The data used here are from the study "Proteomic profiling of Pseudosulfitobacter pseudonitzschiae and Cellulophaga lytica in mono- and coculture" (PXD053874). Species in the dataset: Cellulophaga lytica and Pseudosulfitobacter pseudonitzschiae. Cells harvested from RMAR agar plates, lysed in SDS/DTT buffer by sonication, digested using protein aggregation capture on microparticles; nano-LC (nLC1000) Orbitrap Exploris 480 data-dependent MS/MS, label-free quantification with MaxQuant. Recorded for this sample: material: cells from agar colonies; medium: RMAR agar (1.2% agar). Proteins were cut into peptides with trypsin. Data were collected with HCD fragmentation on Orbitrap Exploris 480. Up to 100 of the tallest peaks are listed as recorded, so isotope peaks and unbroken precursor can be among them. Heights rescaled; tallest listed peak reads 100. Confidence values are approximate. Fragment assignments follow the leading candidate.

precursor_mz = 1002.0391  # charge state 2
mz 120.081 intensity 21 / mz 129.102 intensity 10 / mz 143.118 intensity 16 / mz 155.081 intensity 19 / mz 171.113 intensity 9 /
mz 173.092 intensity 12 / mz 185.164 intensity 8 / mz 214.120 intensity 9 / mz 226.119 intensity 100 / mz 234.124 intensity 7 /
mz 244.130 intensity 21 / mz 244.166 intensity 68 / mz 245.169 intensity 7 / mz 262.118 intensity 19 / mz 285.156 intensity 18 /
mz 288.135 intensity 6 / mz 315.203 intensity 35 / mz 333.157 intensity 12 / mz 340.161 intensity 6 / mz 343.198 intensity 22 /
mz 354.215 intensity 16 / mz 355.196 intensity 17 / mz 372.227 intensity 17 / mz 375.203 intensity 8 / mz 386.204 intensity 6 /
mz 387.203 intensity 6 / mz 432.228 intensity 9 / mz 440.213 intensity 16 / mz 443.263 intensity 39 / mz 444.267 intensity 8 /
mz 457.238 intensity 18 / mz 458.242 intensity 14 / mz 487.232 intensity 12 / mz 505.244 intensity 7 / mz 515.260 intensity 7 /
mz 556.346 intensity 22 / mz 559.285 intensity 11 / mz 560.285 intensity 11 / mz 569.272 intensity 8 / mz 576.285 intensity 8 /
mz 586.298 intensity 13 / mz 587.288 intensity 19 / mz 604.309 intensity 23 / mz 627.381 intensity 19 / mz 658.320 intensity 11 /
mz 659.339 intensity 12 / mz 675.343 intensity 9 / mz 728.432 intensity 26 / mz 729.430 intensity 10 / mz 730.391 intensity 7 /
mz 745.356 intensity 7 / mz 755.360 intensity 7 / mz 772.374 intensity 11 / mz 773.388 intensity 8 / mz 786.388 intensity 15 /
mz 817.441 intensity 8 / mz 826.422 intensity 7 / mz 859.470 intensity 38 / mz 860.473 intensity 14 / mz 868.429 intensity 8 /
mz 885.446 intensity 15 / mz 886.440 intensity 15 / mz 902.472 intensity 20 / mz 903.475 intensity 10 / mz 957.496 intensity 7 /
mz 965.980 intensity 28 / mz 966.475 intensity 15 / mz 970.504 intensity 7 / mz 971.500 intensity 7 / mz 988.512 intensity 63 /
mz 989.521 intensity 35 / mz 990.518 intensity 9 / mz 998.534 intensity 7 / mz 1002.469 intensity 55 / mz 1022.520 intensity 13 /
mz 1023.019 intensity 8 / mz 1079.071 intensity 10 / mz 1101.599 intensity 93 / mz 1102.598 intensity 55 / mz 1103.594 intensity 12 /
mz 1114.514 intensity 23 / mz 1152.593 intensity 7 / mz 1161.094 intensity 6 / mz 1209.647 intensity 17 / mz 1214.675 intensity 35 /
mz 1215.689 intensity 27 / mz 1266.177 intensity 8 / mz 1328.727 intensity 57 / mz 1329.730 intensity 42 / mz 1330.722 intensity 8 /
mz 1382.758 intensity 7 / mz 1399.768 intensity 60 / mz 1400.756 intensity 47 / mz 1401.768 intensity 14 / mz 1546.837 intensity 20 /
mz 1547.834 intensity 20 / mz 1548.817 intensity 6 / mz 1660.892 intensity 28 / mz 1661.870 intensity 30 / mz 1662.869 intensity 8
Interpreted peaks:
244.166,y2 +PK
372.227,y3 +Q
443.263,y4 +A
556.346,y5 +I
627.381,y6 +A
728.432,y7 +T
859.470,y8 +M
988.512,y9 +E
1101.599,y10 +L
1214.675,y11 +L
1328.727,y12 +N
1399.768,y13 +A
1546.837,y14 +F
1660.892,y15 +N
173.092,b2 +AT
244.130,b3 +A
343.198,b4 +V
457.238,b5 +N
604.309,b6 +F
675.343,b7 +A
902.472,b9 +NL
129.102,y1-H2O
354.215,y3-H2O
355.196,y3-NH3
970.504,y9-H2O
1382.758,y13-NH3
957.496,y18-H2O 2+
155.081,b2-H2O
226.119,b3-H2O
440.213,b5-NH3
586.298,b6-H2O
587.288,b6-NH3
658.320,b7-NH3
772.374,b8-NH3
885.446,b9-NH3
998.534,b10-NH3
315.203,a4
143.118,int AV-CO
171.113,int AV
214.120,int VN
234.124,int NF-CO
262.118,int NF
285.156,int AVN
333.157,int NFA
386.204,int TAVN
432.228,int AVNF
120.081,Imm-F
245.169,y2 isotope
444.267,y4 isotope
729.430,y7 isotope
860.473,y8 isotope
903.475,b9 isotope
971.500,y9-H2O isotope
989.521,y9 isotope
990.518,y9 2nd isotope
1102.598,y10 isotope
1103.594,y10 2nd isotope
1215.689,y11 isotope
1329.730,y12 isotope
1330.722,y12 2nd isotope
1547.834,y14 isotope
Best hit: ATAVNFANLLEMTAIAQPK (99%)
Modifications: none | Molecular formula: C89H147N23O27S | Calculated monoisotopic mass: 2002.0557 Da | Precursor error: +3.9 ppm | Bonds covered: 16 of 18 | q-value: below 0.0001 | Precursor neutral mass: 2002.064 Da | Residues the ladder does not order: A1-T2, P18-K19